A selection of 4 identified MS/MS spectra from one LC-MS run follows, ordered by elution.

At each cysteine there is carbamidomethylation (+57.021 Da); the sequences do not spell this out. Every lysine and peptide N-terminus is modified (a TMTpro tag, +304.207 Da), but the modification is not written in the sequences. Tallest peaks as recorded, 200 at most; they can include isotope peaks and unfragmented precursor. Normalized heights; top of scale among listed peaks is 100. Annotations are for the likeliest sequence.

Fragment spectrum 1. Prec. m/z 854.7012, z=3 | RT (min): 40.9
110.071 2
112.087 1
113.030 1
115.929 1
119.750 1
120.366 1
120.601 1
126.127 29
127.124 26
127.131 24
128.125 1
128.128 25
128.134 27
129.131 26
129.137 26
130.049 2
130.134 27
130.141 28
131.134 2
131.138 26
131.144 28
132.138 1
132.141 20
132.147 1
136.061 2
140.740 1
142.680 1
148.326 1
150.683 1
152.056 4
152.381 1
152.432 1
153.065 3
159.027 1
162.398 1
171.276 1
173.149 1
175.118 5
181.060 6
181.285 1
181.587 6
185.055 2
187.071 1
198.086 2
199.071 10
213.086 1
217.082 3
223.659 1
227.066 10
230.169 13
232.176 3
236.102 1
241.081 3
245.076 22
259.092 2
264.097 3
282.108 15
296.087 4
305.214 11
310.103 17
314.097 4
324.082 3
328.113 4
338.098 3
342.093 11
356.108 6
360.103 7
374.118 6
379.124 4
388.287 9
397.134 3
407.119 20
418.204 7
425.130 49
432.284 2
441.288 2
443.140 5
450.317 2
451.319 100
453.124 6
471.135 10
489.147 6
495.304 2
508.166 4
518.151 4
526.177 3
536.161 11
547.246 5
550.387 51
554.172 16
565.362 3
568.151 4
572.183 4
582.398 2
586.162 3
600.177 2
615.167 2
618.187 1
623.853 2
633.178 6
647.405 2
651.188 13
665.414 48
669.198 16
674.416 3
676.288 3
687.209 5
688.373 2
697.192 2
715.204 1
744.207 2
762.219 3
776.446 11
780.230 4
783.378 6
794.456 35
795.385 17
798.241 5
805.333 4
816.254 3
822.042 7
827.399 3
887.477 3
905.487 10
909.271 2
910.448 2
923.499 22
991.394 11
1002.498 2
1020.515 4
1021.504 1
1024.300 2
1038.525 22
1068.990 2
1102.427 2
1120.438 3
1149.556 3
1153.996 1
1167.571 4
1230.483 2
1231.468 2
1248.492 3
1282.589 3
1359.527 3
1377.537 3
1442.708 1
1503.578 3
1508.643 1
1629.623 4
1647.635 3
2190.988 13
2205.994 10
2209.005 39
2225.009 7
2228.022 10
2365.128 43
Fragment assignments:
mz,ion
175.118,y1 +R
418.204,y4 +GGE
547.246,y5 +E
676.288,y6 +E
805.333,y7 +E
991.394,y9 +GE
1120.438,y10 +E
1248.492,y11 +Q
1377.537,y12 +E
1102.427,y10-H2O
1230.483,y11-H2O
1231.468,y11-NH3
1359.527,y12-H2O
1503.578,y14-H3PO4
432.284,b3-H3PO4²⁺
822.042,precursor-H3PO4³⁺
112.087,R-NH3 immonium
305.214,intact tag
126.127,reporter ion
127.124,reporter ion
127.131,reporter ion
128.125,reporter ion
128.128,reporter ion
128.134,reporter ion
129.131,reporter ion
129.137,reporter ion
130.134,reporter ion
130.141,reporter ion
131.134,reporter ion
131.138,reporter ion
131.144,reporter ion
132.138,reporter ion
132.141,reporter ion
132.147,reporter ion
Plausible peptides:
#1 KGS(ph)GS(ph)EQEGEEEEGGER [probable, 90%]

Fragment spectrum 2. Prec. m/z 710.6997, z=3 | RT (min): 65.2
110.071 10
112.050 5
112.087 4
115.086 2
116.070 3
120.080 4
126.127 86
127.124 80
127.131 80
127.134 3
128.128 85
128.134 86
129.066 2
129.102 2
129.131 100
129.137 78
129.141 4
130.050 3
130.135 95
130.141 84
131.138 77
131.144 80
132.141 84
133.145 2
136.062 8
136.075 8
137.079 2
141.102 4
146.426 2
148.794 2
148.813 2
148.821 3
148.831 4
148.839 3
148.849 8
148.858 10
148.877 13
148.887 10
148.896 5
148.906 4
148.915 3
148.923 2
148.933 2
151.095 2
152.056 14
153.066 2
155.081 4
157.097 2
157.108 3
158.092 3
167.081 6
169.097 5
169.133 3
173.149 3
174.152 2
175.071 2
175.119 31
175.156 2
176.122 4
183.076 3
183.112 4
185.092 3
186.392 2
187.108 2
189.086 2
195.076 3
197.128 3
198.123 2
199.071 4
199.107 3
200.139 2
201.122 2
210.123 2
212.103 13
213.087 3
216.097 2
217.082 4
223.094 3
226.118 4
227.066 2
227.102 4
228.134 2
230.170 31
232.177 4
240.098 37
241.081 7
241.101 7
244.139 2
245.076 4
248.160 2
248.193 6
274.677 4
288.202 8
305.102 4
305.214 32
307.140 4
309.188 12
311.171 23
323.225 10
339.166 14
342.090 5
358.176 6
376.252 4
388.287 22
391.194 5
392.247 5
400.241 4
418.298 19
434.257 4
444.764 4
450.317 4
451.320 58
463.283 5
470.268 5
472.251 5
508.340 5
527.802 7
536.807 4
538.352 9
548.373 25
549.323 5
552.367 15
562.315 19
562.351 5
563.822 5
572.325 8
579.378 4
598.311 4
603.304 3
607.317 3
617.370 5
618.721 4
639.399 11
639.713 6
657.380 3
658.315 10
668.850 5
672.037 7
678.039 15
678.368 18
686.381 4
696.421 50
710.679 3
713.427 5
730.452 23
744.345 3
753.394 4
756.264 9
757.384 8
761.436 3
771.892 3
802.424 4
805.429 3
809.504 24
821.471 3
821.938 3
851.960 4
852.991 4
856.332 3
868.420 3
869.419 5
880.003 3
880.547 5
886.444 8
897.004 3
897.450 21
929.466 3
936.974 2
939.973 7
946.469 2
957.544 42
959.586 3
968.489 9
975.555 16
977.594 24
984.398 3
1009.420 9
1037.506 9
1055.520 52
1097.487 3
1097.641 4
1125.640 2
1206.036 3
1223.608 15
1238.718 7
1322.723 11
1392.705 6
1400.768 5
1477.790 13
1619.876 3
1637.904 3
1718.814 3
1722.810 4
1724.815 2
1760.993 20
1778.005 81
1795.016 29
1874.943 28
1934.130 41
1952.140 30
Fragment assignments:
mz,ion
451.320,y1 +K
552.367,y2 +T
639.399,y3 +S
696.421,y4 +G
809.504,y5 +L
880.547,y6 +A
977.594,y7 +P
392.247,b1 +S
274.677,b2²⁺ +R
358.176,b3²⁺ +S(ph)
959.586,y7-H2O
617.370,b3-H3PO4
309.188,b3-H3PO4²⁺
730.452,b4-H3PO4
897.450,b5-H2O
968.489,b6-H2O
444.764,b6-H3PO4²⁺
1055.520,b7-H3PO4
1223.608,b9-H3PO4
668.850,b10-H3PO4²⁺
678.039,precursor-H3PO4³⁺
112.087,R-NH3 immonium
305.214,intact tag
126.127,reporter ion
127.124,reporter ion
127.131,reporter ion
127.134,reporter ion
128.128,reporter ion
128.134,reporter ion
129.131,reporter ion
129.137,reporter ion
129.141,reporter ion
130.135,reporter ion
130.141,reporter ion
131.138,reporter ion
131.144,reporter ion
132.141,reporter ion
133.145,reporter ion
678.368,precursor-H3PO4³⁺ isotope
Plausible peptides:
#1 SRS(ph)LSAS(ph)PALGSTK [probable, 90%]
#2 SRS(ph)LS(ph)ASPALGSTK [unlikely, 5%]
These differ only in where the modification sits.

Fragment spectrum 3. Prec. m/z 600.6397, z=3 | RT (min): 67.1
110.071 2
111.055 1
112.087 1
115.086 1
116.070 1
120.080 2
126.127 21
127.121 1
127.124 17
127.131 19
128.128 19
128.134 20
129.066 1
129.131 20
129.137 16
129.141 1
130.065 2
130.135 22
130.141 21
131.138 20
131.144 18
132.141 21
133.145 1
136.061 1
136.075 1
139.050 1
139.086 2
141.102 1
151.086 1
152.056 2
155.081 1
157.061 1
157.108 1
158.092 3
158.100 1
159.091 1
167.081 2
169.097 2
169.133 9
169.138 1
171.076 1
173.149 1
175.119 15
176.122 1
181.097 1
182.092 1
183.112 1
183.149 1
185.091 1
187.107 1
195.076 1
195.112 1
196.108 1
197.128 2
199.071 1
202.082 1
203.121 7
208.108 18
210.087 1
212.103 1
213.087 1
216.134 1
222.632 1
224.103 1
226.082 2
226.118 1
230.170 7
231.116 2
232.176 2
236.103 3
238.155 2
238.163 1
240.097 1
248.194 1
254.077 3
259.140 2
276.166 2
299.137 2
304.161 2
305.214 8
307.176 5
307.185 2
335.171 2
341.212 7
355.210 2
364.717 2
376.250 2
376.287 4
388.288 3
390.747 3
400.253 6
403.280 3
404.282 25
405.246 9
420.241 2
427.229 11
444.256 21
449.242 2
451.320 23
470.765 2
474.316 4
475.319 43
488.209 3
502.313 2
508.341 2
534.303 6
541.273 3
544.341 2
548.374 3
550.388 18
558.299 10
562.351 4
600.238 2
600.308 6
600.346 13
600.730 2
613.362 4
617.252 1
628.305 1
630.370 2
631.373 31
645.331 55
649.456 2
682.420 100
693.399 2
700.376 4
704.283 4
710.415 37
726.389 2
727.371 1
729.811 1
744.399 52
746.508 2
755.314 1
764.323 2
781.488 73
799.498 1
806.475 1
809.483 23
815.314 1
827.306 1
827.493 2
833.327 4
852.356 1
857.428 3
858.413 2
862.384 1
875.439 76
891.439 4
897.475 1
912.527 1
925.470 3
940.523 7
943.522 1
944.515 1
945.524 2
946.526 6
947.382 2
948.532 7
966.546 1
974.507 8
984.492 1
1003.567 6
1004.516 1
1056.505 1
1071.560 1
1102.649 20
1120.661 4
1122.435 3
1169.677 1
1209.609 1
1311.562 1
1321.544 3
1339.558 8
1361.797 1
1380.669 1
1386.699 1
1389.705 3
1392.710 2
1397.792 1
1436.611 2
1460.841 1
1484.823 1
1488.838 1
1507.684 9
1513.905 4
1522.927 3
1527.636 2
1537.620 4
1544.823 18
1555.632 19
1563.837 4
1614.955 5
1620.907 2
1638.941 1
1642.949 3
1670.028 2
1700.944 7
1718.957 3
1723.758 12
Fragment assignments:
mz,ion
175.119,y1 +R
276.166,y2 +T
444.256,y4 +PA
222.632,y4²⁺
558.299,y5 +N
645.331,y6 +S
744.399,y7 +V
875.439,y8 +M
974.507,y9 +V
1071.560,y10 +P
404.282,b1 +V
475.319,b2 +A
562.351,b3 +S
925.470,b6 +S(ph)PV
1056.505,b7 +M
157.108,y1-H2O
158.092,y1-NH3
259.140,y2-NH3
427.229,y4-NH3
541.273,y5-NH3
628.305,y6-NH3
726.389,y7-H2O
727.371,y7-NH3
857.428,y8-H2O
858.413,y8-NH3
544.341,b3-H2O
631.373,b4-H3PO4
827.493,b6-H3PO4
376.287,a1
897.475,a6
112.087,R-NH3 immonium
305.214,intact tag
126.127,reporter ion
127.121,reporter ion
127.124,reporter ion
127.131,reporter ion
128.128,reporter ion
128.134,reporter ion
129.131,reporter ion
129.137,reporter ion
129.141,reporter ion
130.135,reporter ion
130.141,reporter ion
131.138,reporter ion
131.144,reporter ion
132.141,reporter ion
133.145,reporter ion
176.122,y1 isotope
Plausible peptides:
#1 VASS(ph)PVMVSNPATR [confident, 98%]

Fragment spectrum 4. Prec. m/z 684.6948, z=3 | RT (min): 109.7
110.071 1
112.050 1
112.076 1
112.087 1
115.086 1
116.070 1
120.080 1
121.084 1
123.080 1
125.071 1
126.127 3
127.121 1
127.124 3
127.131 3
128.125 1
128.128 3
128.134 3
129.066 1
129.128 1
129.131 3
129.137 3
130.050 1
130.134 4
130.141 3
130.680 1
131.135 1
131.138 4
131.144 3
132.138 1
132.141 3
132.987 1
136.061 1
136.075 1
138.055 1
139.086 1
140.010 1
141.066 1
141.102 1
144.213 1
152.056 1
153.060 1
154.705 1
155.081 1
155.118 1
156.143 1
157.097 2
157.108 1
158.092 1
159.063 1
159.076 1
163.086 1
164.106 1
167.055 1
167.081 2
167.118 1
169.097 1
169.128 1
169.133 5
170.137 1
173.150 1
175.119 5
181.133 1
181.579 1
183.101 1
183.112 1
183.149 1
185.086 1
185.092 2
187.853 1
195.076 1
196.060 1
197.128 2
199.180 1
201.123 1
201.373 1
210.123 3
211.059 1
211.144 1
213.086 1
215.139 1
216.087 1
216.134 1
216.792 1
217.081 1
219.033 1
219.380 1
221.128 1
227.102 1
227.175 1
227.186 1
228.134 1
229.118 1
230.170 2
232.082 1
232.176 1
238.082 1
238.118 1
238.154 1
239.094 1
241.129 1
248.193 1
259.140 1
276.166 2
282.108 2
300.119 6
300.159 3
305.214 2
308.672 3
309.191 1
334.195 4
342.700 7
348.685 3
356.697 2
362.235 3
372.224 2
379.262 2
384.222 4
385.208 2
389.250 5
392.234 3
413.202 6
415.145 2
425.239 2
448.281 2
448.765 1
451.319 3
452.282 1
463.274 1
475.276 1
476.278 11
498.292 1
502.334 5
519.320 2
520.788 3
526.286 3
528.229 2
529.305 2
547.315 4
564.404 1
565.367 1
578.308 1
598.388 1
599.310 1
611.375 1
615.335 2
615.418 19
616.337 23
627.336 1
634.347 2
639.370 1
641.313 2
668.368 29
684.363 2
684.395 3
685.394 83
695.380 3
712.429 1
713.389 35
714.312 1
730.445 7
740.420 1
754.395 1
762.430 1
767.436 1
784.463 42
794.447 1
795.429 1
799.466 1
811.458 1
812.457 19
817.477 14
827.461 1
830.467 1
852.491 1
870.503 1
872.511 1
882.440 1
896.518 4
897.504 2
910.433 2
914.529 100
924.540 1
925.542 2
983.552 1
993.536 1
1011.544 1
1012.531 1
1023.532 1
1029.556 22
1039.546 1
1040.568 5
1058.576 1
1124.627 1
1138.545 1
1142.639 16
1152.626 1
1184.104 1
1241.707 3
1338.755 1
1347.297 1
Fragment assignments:
mz,ion
175.119,y1 +R
276.166,y2 +T
389.250,y3 +L
502.334,y4 +I
615.418,y5 +L
730.445,y6 +D
817.477,y7 +S
914.529,y8 +P
1029.556,y9 +D
1142.639,y10 +L
1241.707,y11 +V
1338.755,y12 +P
362.235,b1 +G
476.278,b2 +N
547.315,b3 +A
714.312,b4 +S(ph)
910.433,b6 +PV
1138.545,b8 +LD
157.108,y1-H2O
158.092,y1-NH3
259.140,y2-NH3
372.224,y3-NH3
598.388,y5-NH3
712.429,y6-H2O
799.466,y7-H2O
896.518,y8-H2O
897.504,y8-NH3
448.765,y8-H2O²⁺
1011.544,y9-H2O
1012.531,y9-NH3
1124.627,y10-H2O
529.305,b3-H2O
616.337,b4-H3PO4
713.389,b5-H3PO4
812.457,b6-H3PO4
925.542,b7-H3PO4
1040.568,b8-H3PO4
448.281,a2
519.320,a3
882.440,a6
157.097,int. PS-CO
167.081,int. PS-H2O
169.133,int. PV-CO
185.092,int. PS
197.128,int. PV
199.180,int. LI-CO
201.123,int. LD-CO
213.086,int. DP
215.139,int. LT
227.175,int. LI
229.118,int. LD
282.108,int. DPS-H2O
300.119,int. DPS
413.202,int. LDPS
415.145,int. DPSD
425.239,int. PVLD
526.286,int. PSDLI
639.370,int. PSDLIL
112.087,R-NH3 immonium
305.214,intact tag
126.127,reporter ion
127.121,reporter ion
127.124,reporter ion
127.131,reporter ion
128.125,reporter ion
128.128,reporter ion
128.134,reporter ion
129.128,reporter ion
129.131,reporter ion
129.137,reporter ion
130.134,reporter ion
130.141,reporter ion
131.135,reporter ion
131.138,reporter ion
131.144,reporter ion
132.138,reporter ion
132.141,reporter ion
170.137,int. PV-CO isotope
Plausible peptides:
#1 GNAS(ph)PVLDPSDLILTR [confident, 99%]

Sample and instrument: The sample was obtained from Mus musculus. Recorded for this sample: material: chondrocytes; extract: phosphopeptide enriched (Fe-NTA); fraction: 08. Proteins were subjected to digestion with trypsin. Instrument of acquisition: Orbitrap Fusion Lumos.